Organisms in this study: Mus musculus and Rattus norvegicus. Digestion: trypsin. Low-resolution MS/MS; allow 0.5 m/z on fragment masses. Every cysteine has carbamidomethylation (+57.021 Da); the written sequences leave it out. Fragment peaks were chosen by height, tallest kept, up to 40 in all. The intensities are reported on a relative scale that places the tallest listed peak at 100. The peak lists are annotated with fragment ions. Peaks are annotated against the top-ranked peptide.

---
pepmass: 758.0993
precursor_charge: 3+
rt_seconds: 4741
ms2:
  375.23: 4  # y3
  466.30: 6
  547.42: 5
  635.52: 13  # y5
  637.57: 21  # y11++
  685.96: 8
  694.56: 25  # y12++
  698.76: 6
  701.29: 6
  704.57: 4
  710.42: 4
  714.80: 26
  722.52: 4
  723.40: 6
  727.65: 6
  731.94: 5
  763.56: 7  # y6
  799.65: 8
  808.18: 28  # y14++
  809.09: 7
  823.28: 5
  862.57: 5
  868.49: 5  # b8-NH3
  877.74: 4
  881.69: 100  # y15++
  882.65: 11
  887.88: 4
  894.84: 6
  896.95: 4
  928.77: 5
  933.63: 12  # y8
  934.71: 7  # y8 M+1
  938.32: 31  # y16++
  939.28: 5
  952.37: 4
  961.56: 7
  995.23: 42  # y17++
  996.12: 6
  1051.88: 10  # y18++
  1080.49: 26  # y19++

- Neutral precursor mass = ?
  It is 2271.276 Da, since (m/z − 1.00728) × 3 gives that value.

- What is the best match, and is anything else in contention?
  IGLNLFNINPDKGIQFLISR - 0.99